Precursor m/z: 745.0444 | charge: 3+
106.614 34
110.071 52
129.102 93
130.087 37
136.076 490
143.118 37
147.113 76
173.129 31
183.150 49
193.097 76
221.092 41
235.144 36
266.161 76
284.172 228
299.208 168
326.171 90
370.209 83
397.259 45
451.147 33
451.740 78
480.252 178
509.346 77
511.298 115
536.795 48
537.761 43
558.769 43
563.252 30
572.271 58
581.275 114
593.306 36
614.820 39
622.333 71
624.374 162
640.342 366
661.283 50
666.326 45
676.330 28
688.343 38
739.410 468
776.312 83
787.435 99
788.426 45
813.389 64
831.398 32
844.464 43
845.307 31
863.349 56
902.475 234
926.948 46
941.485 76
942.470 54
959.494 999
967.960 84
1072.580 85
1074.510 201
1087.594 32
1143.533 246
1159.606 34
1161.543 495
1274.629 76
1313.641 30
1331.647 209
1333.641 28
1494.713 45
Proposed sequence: KGLPLDYGDDSLGYVENIHK (prob. 0.99)
Modified residues: none
Chemical formula: C100H153N25O33
Precursor error: +2.3 ppm
Matched intensity: 71%
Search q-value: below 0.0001
Protein: Citrate synthase (Celly_2176, F0RF22)
Taxon: Cellulophaga lytica
Fragment annotation: 147.113 -> y1, 284.172 -> y2, 397.259 -> y3, 511.298 -> y4, 640.342 -> y5, 739.410 -> y6, 370.209 -> y6^2+, 902.475 -> y7, 451.740 -> y7^2+, 1072.580 -> y9, 536.795 -> y9^2+, 1159.606 -> y10, 967.960 -> y17^2+, 299.208 -> b3, 509.346 -> b5, 624.374 -> b6, 787.435 -> b7, 844.464 -> b8, 1074.510 -> b10, 537.761 -> b10^2+, 1161.543 -> b11, 581.275 -> b11^2+, 1274.629 -> b12, 1331.647 -> b13, 666.326 -> b13^2+, 1494.713 -> b14, 129.102 -> y1-18, 130.087 -> y1-17, 266.161 -> y2-18, 622.333 -> y5-18, 1143.533 -> b11-18, 572.271 -> b11-18^2+, 1313.641 -> b13-18, 193.097 -> internal-YG-28, 221.092 -> internal-YG, 326.171 -> internal-PLD, 451.147 -> internal-DYGD, 661.283 -> internal-PLDYGD, 110.071 -> imm. H, 136.076 -> imm. Y

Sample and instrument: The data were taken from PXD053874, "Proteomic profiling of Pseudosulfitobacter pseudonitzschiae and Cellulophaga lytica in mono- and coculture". The study covers Cellulophaga lytica and Pseudosulfitobacter pseudonitzschiae. Sample details: material: cells from agar colonies; medium: RMAR agar (1.2% agar). The sample was digested using trypsin. The spectra come from Orbitrap Exploris 480, and fragmentation was by HCD.